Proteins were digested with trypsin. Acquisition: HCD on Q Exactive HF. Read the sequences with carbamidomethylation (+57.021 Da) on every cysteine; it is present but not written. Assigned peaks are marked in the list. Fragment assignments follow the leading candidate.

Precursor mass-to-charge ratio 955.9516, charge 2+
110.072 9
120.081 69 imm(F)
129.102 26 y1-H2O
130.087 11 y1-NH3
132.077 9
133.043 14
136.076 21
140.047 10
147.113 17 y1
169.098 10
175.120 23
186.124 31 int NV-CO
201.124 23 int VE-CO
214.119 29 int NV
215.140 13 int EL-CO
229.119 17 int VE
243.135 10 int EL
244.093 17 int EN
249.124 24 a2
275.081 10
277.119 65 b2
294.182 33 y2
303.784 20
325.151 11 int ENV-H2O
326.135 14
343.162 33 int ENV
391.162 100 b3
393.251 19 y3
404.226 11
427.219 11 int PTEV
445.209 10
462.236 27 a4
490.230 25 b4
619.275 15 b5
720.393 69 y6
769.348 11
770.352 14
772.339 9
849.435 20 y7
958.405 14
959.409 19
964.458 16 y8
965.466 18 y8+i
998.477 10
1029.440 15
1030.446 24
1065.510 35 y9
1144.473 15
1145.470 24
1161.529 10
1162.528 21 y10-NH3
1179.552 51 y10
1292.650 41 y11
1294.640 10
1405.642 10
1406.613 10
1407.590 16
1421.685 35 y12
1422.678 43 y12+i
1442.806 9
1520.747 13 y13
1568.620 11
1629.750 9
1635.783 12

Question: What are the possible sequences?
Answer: FENVELNTDEPTEVFK 0.90

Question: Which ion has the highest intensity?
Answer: For m/z 391.162, the assignment is b3: the first 3 residues (FEN), charge 1+.